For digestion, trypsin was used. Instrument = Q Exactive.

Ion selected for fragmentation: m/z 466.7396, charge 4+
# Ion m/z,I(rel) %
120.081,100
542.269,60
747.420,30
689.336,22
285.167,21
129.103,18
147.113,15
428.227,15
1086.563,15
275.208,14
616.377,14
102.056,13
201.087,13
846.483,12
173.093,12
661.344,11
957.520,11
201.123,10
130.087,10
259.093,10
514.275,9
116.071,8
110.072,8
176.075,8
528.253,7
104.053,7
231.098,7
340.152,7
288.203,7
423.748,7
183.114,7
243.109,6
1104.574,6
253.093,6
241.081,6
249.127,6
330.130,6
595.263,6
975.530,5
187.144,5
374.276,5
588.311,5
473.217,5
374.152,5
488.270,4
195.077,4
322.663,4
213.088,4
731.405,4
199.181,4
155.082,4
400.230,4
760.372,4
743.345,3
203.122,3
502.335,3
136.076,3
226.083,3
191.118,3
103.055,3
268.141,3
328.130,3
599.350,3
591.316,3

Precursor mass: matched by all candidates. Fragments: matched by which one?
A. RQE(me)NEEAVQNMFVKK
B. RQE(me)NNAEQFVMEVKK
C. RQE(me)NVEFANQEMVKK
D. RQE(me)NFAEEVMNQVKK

RQE(me)NFAEEVMNQVKK (D). Per candidate, the matched b and y ions number 6 for A, 6 for B, 6 for C and 17 for D.

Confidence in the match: 90%
Fragment ions:
147.113: y1
275.208: y2
374.276: y3
502.335: y4
616.377: y5
747.420: y6
846.483: y7
423.748: y7^2
975.530: y8
488.270: y8^2
1104.574: y9
588.311: y10^2
285.167: b2
428.227: b3
542.269: b4
689.336: b5
760.372: b6
129.103: y1-H2O
130.087: y1-NH3
599.350: y5-NH3
957.520: y8-H2O
1086.563: y9-H2O
268.141: b2-NH3
743.345: b6-NH3
400.230: a3
514.275: a4
661.344: a5
173.093: internal AE-CO
201.087: internal AE
231.098: internal EE-CO
241.081: internal EE-H2O
243.109: internal NQ
259.093: internal EE
330.130: internal AEE
374.152: internal MNQ
473.217: internal VMNQ
102.056: immonium E
104.053: immonium M
120.081: immonium F